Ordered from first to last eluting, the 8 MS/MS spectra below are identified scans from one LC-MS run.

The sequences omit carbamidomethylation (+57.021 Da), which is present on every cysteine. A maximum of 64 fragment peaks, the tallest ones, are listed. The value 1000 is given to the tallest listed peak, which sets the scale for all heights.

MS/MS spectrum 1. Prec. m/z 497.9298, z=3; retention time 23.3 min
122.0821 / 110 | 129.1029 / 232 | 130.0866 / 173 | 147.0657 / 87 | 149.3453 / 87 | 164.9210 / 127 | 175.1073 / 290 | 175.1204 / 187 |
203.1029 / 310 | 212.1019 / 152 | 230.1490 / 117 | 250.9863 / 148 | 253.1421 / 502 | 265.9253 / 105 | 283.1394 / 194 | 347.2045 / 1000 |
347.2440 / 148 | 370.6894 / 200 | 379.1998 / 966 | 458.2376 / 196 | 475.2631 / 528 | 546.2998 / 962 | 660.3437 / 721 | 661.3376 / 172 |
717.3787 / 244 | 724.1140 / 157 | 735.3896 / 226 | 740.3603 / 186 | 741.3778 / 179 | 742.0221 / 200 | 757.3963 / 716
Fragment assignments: 175.1073 a2, 175.1204 y1, 203.1029 b2, 212.1019 internal-PN, 230.1490 internal-TK, 283.1394 internal-PNA, 347.2045 y3, 370.6894 y7-NH3++, 379.1998 y7++, 458.2376 y4-NH3, 475.2631 y4, 546.2998 y5, 660.3437 y6, 717.3787 b7-H2O, 735.3896 b7, 757.3963 y7
Top hit: TTTKTTTPNAQATR, 99%
Modified residues: none
Calculated monoisotopic mass: 1490.7689 Da
Precursor mass error: -0.9 ppm
Species: Homo sapiens

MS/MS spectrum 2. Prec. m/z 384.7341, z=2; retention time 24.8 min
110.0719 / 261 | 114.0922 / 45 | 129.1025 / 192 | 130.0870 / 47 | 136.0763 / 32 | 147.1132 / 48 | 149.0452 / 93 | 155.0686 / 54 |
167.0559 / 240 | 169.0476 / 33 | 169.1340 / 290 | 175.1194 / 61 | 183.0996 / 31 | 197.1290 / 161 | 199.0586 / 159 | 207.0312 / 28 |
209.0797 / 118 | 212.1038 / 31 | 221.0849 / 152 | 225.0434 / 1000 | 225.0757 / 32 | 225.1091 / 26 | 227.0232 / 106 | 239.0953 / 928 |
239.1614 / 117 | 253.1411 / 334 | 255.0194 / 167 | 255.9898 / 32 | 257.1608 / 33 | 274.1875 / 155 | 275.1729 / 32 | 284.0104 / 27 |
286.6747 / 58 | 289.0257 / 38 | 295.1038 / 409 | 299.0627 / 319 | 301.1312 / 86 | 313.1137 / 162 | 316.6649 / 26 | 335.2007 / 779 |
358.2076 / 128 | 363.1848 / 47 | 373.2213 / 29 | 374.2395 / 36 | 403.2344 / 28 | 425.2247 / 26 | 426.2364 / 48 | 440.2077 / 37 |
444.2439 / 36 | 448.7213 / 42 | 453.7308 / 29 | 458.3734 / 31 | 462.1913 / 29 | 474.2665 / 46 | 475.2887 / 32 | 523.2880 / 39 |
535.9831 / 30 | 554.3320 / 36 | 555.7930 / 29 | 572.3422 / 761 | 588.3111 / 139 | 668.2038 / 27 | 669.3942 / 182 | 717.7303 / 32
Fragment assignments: 129.1025 y1-H2O, 130.0870 y1-NH3, 147.1132 y1, 169.1340 a2, 197.1290 b2, 257.1608 y2-H2O, 275.1729 y2, 286.6747 y5++, 335.2007 y6++, 374.2395 y3, 426.2364 internal-PTVQ, 475.2887 y4, 523.2880 internal-PPTVQ, 554.3320 y5-H2O, 572.3422 y5, 669.3942 y6
Top hit: VPPTVQK, 99%
Modified residues: none
Calculated monoisotopic mass: 767.4541 Da
Precursor mass error: -0.6 ppm
Species: Homo sapiens

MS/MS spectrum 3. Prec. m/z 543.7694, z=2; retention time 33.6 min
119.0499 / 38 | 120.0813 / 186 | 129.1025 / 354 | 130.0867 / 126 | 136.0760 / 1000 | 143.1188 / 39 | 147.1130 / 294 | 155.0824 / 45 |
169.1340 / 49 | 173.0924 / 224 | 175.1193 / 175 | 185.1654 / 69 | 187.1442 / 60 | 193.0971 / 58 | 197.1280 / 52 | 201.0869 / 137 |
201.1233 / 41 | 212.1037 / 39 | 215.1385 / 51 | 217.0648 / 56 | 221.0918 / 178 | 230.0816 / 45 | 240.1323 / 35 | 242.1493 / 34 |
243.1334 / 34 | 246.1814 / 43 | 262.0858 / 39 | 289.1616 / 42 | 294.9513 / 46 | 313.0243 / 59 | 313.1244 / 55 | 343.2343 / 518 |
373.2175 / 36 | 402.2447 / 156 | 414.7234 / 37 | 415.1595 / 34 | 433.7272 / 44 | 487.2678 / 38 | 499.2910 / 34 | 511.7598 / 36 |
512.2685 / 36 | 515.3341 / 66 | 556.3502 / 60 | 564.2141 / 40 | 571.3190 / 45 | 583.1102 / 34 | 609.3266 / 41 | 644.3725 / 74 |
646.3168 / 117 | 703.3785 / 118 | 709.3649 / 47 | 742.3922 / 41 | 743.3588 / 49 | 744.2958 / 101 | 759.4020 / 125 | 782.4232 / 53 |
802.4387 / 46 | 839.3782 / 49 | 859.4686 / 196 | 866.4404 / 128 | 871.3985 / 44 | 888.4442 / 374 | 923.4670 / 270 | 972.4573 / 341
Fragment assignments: 129.1025 y1-H2O, 130.0867 y1-NH3, 136.0760 imm Y, 147.1130 y1, 169.1340 internal-VP-CO, 193.0971 a2, 197.1280 internal-VP, 221.0918 b2, 246.1814 y2, 262.0858 internal-M[+15.9949]N, 343.2343 y3, 433.7272 y7++, 556.3502 y5, 703.3785 y6, 744.2958 b6, 859.4686 y8-CH4SO, 866.4404 y7, 923.4670 y8
Top hit: YGYM[+15.9949]NVPVK, 99%
Modified residues: oxidation on M4
Calculated monoisotopic mass: 1085.5216 Da
Precursor mass error: +2.5 ppm
Species: Homo sapiens

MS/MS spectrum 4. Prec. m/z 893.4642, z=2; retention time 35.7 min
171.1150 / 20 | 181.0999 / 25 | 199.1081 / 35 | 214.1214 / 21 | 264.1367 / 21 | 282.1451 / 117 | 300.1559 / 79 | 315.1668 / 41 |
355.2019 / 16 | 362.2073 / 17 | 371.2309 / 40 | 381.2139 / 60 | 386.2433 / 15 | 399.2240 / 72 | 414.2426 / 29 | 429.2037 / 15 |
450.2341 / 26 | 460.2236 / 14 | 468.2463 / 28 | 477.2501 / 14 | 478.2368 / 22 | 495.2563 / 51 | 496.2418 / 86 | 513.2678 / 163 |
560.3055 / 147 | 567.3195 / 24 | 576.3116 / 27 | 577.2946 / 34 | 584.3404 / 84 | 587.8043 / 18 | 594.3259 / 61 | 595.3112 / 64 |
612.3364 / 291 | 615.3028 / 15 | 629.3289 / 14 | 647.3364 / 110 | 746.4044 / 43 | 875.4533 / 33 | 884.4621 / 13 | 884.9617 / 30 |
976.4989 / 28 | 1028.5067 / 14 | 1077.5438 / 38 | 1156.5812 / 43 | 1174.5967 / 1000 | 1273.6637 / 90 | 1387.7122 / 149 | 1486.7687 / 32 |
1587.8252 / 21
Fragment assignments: 171.1150 a2, 181.0999 b2-H2O, 199.1081 b2, 282.1451 b3-H2O, 300.1559 b3, 315.1668 internal-TVN, 362.2073 y3, 371.2309 a4, 381.2139 b4-H2O, 399.2240 b4, 495.2563 b5-H2O, 496.2418 b5-NH3, 513.2678 b5, 560.3055 y5, 584.3404 a6, 587.8043 y11++, 594.3259 b6-H2O, 595.3112 b6-NH3, 612.3364 b6, 615.3028 internal-PTTEVS, 629.3289 y6-H2O, 647.3364 y6, 746.4044 y7, 875.4533 y8, 884.4621 parent-H2O++, 884.9617 parent-NH3++, 976.4989 y9, 1077.5438 y10, 1156.5812 y11-H2O, 1174.5967 y11, 1273.6637 y12, 1387.7122 y13, 1486.7687 y14, 1587.8252 y15
Top hit: PTTVNVPTTEVSPTSQK, 99%
Modified residues: none
Calculated monoisotopic mass: 1784.9156 Da
Precursor mass error: -1.0 ppm
Species: Homo sapiens

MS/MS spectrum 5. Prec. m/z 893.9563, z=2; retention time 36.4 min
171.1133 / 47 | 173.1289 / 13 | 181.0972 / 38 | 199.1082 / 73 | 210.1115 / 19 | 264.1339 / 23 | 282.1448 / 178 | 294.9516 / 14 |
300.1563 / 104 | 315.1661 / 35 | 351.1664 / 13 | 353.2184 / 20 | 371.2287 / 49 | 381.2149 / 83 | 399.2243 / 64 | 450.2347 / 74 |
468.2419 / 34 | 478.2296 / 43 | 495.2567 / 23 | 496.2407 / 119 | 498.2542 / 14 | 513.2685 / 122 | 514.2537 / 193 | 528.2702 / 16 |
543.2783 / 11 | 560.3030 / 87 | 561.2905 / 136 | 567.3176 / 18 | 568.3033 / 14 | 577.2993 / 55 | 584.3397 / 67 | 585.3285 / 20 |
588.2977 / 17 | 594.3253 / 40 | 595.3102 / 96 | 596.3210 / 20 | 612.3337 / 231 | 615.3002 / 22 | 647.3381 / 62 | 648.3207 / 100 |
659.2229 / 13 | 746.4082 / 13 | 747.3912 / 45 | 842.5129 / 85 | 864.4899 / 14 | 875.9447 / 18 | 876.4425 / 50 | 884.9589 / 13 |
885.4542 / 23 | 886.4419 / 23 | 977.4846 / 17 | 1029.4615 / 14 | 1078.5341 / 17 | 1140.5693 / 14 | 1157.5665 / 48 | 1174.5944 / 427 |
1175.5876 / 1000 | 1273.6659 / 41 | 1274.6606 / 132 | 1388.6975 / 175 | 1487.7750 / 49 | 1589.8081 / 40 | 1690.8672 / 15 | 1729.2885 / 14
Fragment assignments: 171.1133 a2, 181.0972 b2-H2O, 199.1082 b2, 282.1448 b3-H2O, 300.1563 b3, 315.1661 internal-TVN, 371.2287 a4, 381.2149 b4-H2O, 399.2243 b4, 495.2567 b5-H2O, 496.2407 b5-NH3, 513.2685 b5, 528.2702 internal-PTTEV, 543.2783 y5-H2O, 561.2905 y5, 584.3397 a6, 588.2977 y11++, 594.3253 b6-H2O, 595.3102 b6-NH3, 612.3337 b6, 615.3002 internal-PTTEVS, 648.3207 y6, 747.3912 y7, 876.4425 y8, 884.9589 parent-H2O++, 885.4542 parent-NH3++, 977.4846 y9, 1078.5341 y10, 1157.5665 y11-H2O, 1175.5876 y11, 1274.6606 y12, 1388.6975 y13, 1487.7750 y14
Top hit: PTTVNVPTTEVSPTSQ[+0.9840]K, 99%
Modified residues: deamidation on Q16
Calculated monoisotopic mass: 1785.8996 Da
Precursor mass error: -0.9 ppm
Species: Homo sapiens

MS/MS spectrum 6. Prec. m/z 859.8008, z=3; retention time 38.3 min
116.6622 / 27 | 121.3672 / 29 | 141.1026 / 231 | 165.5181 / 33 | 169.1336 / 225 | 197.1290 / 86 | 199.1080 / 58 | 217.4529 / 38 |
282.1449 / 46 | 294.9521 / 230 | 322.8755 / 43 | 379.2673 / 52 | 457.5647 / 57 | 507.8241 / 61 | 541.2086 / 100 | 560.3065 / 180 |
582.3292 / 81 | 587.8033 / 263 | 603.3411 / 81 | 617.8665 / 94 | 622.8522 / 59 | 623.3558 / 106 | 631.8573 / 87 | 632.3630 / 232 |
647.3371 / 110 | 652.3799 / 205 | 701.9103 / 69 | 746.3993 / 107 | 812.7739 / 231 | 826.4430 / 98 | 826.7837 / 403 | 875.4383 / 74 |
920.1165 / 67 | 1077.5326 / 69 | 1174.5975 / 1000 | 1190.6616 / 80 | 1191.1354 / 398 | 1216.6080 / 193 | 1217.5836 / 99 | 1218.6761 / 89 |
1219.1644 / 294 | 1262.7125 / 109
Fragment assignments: 560.3065 y5, 587.8033 y11++, 647.3371 y6, 746.3993 y7, 812.7739 y23+++, 875.4383 y8, 1077.5326 y10, 1174.5975 y11, 1190.6616 b11, 1218.6761 y23++
Top hit: [+42.0106]-VPPTVQKPTTVNVPTTEVSPTSQK, 90%
Modified residues: acetylation on the N-terminus
Calculated monoisotopic mass: 2576.3697 Da
Precursor mass error: +4.2 ppm
Species: Homo sapiens

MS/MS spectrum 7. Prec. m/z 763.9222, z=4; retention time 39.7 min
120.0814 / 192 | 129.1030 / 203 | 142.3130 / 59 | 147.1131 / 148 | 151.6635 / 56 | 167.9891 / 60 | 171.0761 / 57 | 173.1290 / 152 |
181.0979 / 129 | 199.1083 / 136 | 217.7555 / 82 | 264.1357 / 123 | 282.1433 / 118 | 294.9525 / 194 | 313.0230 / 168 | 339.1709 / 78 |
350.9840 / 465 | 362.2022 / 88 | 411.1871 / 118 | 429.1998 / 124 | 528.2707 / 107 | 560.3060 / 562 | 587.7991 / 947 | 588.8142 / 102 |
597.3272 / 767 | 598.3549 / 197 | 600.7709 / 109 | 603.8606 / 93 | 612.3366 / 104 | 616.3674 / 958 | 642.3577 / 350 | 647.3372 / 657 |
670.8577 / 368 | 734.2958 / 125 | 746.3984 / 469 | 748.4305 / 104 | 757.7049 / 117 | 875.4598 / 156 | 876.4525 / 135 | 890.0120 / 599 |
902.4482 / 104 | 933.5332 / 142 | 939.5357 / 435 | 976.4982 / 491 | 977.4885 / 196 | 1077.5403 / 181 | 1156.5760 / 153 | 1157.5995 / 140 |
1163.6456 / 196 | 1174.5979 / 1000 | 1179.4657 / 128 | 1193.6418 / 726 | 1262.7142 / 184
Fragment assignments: 129.1030 y1-H2O, 147.1131 y1, 173.1290 a2, 181.0979 internal-PT-H2O, 199.1083 internal-PT, 362.2022 y3, 429.1998 internal-PTTE, 528.2707 internal-PTTEV, 560.3060 y5, 587.7991 y11++, 598.3549 b6-H2O, 612.3366 internal-PTTVNV, 616.3674 b6, 647.3372 y6, 746.3984 y7, 875.4598 y8, 890.0120 b17++, 939.5357 b18++, 976.4982 y9, 1077.5403 y10, 1156.5760 y11-H2O, 1174.5979 y11
Top hit: SLTSKVPPTVQKPTTVNVPTTEVSPTSQK isolated at M+1, 90%
Modified residues: none
Calculated monoisotopic mass: 3050.6499 Da
Species: Homo sapiens

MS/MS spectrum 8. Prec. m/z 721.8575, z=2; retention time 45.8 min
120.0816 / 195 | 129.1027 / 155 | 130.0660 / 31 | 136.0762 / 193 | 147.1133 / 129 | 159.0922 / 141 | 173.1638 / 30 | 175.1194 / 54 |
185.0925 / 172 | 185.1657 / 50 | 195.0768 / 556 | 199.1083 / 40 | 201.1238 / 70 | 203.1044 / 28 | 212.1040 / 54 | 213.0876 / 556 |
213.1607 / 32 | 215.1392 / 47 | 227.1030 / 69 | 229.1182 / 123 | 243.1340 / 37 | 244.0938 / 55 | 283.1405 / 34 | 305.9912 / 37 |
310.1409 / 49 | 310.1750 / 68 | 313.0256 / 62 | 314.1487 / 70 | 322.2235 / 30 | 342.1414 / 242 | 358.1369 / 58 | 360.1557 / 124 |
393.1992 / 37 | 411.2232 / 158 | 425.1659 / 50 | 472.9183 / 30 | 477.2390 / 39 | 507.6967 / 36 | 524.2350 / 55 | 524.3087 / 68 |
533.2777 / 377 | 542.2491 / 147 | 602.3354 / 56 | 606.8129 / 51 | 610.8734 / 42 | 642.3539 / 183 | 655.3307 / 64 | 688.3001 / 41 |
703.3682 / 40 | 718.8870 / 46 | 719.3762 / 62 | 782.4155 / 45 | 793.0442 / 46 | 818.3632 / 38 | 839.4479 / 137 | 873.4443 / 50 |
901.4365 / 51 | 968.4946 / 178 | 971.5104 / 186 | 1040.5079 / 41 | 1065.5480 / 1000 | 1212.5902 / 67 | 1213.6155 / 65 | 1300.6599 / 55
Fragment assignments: 120.0816 imm F, 129.1027 y1-H2O, 136.0762 imm Y, 147.1133 y1, 185.1657 internal-VI-CO, 199.1083 internal-PE-CO, 201.1238 internal-TV, 203.1044 a2, 213.0876 b2-H2O, 213.1607 internal-VI, 215.1392 internal-IT, 227.1030 internal-PE, 310.1750 y2, 360.1557 b3-H2O, 411.2232 y3, 524.3087 y4, 533.2777 y9++, 542.2491 internal-PEDTV, 606.8129 y10++, 655.3307 internal-PEDTVI, 839.4479 y7, 968.4946 y8, 1065.5480 y9
Top hit: [+42.0106]-TSFPEDTVITYK, 98%
Modified residues: acetylation on the N-terminus
Calculated monoisotopic mass: 1441.6977 Da
Precursor mass error: +1.9 ppm
Species: Homo sapiens

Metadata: This one is from Homo sapiens. Digestion protease: trypsin. Fragmentation = HCD.